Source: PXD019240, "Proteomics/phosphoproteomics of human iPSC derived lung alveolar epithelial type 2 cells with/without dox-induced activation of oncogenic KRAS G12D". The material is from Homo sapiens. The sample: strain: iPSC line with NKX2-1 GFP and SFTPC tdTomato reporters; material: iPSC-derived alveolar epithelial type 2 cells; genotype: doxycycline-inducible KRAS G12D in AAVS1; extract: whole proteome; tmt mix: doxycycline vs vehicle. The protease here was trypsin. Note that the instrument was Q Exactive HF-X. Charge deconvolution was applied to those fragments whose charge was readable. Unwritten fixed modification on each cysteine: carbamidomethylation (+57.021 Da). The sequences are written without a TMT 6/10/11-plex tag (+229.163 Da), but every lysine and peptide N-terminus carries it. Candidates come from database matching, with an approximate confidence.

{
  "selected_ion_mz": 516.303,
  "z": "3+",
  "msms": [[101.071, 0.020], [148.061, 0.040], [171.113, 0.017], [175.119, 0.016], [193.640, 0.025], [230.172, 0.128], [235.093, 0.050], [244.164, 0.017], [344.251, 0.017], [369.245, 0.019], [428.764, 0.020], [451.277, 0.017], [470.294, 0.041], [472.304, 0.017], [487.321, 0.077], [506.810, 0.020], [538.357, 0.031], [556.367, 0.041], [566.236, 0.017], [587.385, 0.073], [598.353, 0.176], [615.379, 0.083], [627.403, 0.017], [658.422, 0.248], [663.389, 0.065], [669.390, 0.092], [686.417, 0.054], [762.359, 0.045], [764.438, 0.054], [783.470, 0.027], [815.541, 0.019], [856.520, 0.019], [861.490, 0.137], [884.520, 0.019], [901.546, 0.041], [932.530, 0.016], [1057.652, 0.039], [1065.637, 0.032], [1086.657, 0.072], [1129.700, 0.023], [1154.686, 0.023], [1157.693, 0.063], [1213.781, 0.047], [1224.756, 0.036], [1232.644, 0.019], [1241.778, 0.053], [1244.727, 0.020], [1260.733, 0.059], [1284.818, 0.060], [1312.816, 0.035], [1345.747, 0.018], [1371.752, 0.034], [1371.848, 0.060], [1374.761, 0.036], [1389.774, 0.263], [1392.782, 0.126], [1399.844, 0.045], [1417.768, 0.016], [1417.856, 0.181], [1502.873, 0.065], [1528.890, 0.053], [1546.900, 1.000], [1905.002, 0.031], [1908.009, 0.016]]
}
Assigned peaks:
148.061	y1 +E
235.093	y2 +S
663.389	y4 +KA
764.438	y5 +T
861.490	y6 +P
932.530	y7 +A
193.640	b1^2 +R
487.321	b2 +T
244.164	b2^2
615.379	b3 +Q
686.417	b4 +A
783.470	b5 +P
884.520	b6 +T
1241.778	b7 +K
1312.816	b8 +A
1399.844	b9 +S
470.294	b2-NH3
598.353	b3-NH3
669.390	b4-NH3
1224.756	b7-NH3
587.385	a3
658.422	a4
856.520	a6
1213.781	a7
1284.818	a8
1371.848	a9
1546.900	p
538.357	internal-PTK-H2O
556.367	internal-PTK
627.403	internal-APTK
101.071	imm(Q)
230.172	cleaved tag
Ranking:
* RTQAPTKASE (almost certain, 99%)
Modified residues: only the fixed ones
Calculated monoisotopic mass: 1545.8881 Da
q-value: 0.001
Protein match: Large ribosomal subunit protein eL29 (RPL29, P47914)
Measured neutral mass: 1545.887 Da